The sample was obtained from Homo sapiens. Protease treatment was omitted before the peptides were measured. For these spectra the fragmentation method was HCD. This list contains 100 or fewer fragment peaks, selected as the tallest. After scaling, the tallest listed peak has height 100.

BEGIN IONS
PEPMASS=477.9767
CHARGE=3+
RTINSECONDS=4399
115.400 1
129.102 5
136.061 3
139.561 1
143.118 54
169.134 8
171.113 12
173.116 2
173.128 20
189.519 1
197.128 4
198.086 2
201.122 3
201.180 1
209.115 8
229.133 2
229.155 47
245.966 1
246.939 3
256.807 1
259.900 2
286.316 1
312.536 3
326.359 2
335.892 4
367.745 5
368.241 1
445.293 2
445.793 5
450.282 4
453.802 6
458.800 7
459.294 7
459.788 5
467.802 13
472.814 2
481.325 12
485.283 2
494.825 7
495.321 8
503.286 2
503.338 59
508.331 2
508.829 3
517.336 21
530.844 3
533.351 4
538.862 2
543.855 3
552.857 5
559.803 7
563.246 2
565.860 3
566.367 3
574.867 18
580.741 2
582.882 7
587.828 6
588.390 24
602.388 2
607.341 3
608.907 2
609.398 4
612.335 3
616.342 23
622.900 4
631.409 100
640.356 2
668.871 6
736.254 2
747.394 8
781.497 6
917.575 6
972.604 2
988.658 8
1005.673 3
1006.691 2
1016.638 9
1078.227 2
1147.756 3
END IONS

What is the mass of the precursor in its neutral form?
The calculation (m/z − 1.00728) × 3 returns 1430.908 Da.

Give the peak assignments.
631.409 (y11++), 143.118 (a2), 229.155 (y2), 171.113 (b2), 481.325 (int PVKR), 582.882 (y10++), 781.497 (y7), 552.857 (b10++), 622.900 (y11-NH3++), 533.351 (y9++), 543.855 (b10-H2O++), 602.388 (b11++)

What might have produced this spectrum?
{"AVPVKRPRVTVPL": "99%"}

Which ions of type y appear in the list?
y2, y7, y9, y10 and y11.

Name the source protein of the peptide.
RNA-binding protein Raly (RALY, Q9UKM9), residues 142 to 154.

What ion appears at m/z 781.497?
At m/z 781.497: y7, corresponding to the last 7 residues (PRVTVPL), charge 1+.